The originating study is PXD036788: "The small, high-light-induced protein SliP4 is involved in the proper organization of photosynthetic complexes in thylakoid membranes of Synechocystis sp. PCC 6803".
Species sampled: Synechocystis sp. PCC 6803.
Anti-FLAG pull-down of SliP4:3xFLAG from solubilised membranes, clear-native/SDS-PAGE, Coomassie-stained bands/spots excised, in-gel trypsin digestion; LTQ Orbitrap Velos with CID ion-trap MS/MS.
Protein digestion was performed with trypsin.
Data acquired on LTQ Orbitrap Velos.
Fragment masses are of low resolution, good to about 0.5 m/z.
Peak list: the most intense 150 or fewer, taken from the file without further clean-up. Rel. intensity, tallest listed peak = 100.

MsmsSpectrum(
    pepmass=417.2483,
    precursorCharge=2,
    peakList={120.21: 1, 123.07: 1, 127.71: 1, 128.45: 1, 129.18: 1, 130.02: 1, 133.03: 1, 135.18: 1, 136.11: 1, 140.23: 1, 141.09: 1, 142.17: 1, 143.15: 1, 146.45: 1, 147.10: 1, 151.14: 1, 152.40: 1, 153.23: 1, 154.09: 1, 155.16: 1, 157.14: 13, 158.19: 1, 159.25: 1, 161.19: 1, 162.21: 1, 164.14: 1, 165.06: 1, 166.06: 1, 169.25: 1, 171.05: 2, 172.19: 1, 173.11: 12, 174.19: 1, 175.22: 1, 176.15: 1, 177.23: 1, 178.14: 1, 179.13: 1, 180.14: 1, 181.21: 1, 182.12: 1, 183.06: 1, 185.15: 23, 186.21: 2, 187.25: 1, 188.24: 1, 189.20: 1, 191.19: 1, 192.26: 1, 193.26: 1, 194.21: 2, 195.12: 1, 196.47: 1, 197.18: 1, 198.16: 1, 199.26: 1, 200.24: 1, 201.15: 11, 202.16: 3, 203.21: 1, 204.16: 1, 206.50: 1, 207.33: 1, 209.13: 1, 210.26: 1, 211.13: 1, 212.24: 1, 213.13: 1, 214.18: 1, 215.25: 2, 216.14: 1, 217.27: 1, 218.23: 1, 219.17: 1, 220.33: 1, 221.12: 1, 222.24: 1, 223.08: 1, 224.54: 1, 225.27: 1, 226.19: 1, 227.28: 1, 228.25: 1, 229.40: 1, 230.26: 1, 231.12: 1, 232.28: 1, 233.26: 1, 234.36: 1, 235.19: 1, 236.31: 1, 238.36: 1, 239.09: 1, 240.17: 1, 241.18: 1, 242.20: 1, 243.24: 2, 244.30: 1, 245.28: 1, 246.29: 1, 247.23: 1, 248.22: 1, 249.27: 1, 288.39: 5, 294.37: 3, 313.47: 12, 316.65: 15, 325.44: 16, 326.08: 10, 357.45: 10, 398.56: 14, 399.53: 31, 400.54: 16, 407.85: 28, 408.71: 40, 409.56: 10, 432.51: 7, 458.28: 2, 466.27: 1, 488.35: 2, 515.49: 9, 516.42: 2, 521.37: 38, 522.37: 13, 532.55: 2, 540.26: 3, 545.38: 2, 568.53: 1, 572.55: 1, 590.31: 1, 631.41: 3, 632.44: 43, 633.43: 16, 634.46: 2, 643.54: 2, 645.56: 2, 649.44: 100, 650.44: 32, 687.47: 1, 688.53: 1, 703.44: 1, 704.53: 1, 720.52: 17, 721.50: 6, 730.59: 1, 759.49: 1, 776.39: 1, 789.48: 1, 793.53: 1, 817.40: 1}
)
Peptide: LAQINFK
Estimated probability: 0.99
Theoretical neutral mass: 832.4807 Da
Precursor mass error: +1.6 ppm
Cleavages seen: 4 of 6
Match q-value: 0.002
Organism: Synechocystis sp.
Precursor neutral mass: 832.482 Da
Peptide ends: one end was not made by the enzyme
Matched peaks:
- 157.14: a2
- 185.15: b2
- 294.37: y2
- 313.47: b3
- 325.44: y5^2
- 408.71: parent-18^2
- 521.37: y4
- 540.26: b5
- 631.41: y5-18
- 632.44: y5-17
- 633.43: y5-17 iso1
- 649.44: y5
- 650.44: y5 iso1
- 720.52: y6
- 721.50: y6 iso1